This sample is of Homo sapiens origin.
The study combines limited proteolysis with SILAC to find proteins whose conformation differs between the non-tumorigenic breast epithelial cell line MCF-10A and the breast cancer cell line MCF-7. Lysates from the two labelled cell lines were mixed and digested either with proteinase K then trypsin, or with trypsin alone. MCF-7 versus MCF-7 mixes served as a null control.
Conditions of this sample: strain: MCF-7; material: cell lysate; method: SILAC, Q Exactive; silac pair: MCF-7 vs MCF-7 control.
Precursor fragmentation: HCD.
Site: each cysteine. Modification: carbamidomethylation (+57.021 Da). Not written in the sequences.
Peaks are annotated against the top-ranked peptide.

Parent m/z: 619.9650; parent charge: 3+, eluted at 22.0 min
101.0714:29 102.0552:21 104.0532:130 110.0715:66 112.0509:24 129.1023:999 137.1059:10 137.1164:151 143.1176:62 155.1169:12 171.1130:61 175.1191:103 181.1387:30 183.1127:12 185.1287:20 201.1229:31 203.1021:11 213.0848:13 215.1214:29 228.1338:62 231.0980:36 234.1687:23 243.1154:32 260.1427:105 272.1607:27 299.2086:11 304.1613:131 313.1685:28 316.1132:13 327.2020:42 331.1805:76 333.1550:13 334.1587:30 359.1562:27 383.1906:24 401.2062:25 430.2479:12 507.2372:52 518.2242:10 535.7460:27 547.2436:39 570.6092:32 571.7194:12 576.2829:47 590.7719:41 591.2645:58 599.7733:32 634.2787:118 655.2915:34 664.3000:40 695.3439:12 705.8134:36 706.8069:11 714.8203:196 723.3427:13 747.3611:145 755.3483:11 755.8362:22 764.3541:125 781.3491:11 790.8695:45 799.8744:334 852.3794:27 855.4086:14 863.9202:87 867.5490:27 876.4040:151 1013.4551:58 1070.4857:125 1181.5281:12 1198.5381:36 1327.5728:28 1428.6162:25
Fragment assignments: immonium Q 101.0714; immonium E 102.0552; immonium M 104.0532; immonium H 110.0715; int AV-CO 143.1176; int AV 171.1130; y1 175.1191; int VT-H2O 183.1127; int VT 201.1229; int TE-CO 203.1021; int TE-H2O 213.0848; int TE 231.0980; b2-NH3 243.1154; b2 260.1427; int AVT 272.1607; int KAV 299.2086; y2 304.1613; b3-H2O 313.1685; b3 331.1805; int TEQ 359.1562; b4 430.2479; y8^2 507.2372; y9^2 535.7460; y4 547.2436; y15^3 576.2829; y10-H2O^2 590.7719; y10-NH3^2 591.2645; y10^2 599.7733; y5 634.2787; y11-H2O^2 655.2915; y11^2 664.3000; y12-H2O^2 705.8134; y12^2 714.8203; y6 747.3611; y13-H2O^2 755.3483; y13-NH3^2 755.8362; y13^2 764.3541; y14-H2O^2 790.8695; y14^2 799.8744; y15-NH3^2 855.4086; y15^2 863.9202; y7 876.4040; y8 1013.4551; y9 1070.4857; y10-NH3 1181.5281; y10 1198.5381; y11 1327.5728
Rank 1: MKAVTEQGHELSNEER - 0.99
PTMs: none | Elemental formula: C75H124N24O29S | Bond coverage: 14 of 15 | Species: Homo sapiens | Neutral mass: 1856.873 Da